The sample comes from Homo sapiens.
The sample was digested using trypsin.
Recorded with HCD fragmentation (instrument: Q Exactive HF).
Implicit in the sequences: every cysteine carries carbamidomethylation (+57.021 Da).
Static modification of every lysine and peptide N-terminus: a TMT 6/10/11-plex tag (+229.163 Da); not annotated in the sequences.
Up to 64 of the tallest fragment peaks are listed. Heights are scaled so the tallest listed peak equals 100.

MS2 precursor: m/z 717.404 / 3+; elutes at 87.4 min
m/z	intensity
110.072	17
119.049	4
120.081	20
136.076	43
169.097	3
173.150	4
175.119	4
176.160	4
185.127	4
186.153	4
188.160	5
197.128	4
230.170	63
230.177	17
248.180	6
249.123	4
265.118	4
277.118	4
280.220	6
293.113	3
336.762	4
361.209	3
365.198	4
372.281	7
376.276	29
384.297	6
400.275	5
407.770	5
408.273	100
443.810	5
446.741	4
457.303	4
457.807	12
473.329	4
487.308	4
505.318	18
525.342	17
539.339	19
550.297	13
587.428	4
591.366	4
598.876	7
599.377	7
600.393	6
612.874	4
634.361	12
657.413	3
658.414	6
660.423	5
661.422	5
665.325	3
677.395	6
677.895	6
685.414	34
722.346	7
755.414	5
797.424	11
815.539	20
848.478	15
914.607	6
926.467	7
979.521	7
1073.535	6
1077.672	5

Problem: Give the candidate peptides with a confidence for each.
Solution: KLDVYFEYEEK - very strong, 99%

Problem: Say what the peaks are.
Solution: 120.081 immonium F | 136.076 immonium Y | 230.170 whole tag | 249.123 int. FE-CO | 265.118 int. EY-CO | 277.118 int. FE | 293.113 int. EY | 376.276 y1 | 408.273 b3++ | 457.807 b4++ | 487.308 y2-H2O | 505.318 y2 | 539.339 b5++ | 587.428 b1 | 612.874 b6++ | 634.361 y3 | 677.395 b7++ | 677.895 b7++ isotope | 797.424 y4 | 815.539 b3 | 914.607 b4 | 926.467 y5 | 1073.535 y6 | 1077.672 b5

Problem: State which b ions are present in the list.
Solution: b1, b3, b4, b5, b6 and b7.

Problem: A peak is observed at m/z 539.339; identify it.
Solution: The peak at m/z 539.339 comes from b5++, that is, the first 5 residues (KLDVY), charge 2+.

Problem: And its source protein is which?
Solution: Sec1 family domain-containing protein 1 (SCFD1, Q8WVM8), residues 417 to 427.

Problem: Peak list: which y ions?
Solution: y1, y2, y3, y4, y5 and y6.